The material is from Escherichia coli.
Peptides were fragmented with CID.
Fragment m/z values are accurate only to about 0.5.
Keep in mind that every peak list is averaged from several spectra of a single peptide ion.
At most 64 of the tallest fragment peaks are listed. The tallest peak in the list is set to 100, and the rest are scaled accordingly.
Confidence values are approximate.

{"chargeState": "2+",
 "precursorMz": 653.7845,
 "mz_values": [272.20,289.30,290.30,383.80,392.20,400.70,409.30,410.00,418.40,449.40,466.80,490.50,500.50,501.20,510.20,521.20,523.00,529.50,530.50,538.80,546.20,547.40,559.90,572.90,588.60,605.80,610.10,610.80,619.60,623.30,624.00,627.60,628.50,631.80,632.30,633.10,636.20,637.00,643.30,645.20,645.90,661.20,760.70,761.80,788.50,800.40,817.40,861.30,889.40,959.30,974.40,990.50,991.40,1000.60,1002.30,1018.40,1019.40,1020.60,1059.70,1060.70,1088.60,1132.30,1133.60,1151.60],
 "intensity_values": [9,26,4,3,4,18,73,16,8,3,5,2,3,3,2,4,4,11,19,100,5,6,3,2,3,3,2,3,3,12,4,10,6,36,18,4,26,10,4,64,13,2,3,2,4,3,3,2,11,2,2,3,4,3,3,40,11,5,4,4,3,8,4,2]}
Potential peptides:
1) TEGSDNREENR (prob. 98%)
Formula: C48H79N19O24
Theoretical neutral mass: 1305.5545 Da
Matched intensity: 51%
Protein: Ribonuclease E (rne, P21513)
Order not shown by the fragments: T1-E2, G3-S4, N6-R7, N10-R11
Peak identities:
y(2)-NH3: 272.20
y(2): 289.30
y(6)²⁺: 409.30
y(3): 418.40
y(7)²⁺: 466.80
y(9)²⁺: 538.80
y(4): 547.40
precursor-H2O²⁺: 645.20
y(6)-NH3: 800.40
y(6): 817.40
b(8): 889.40
b(9): 1018.40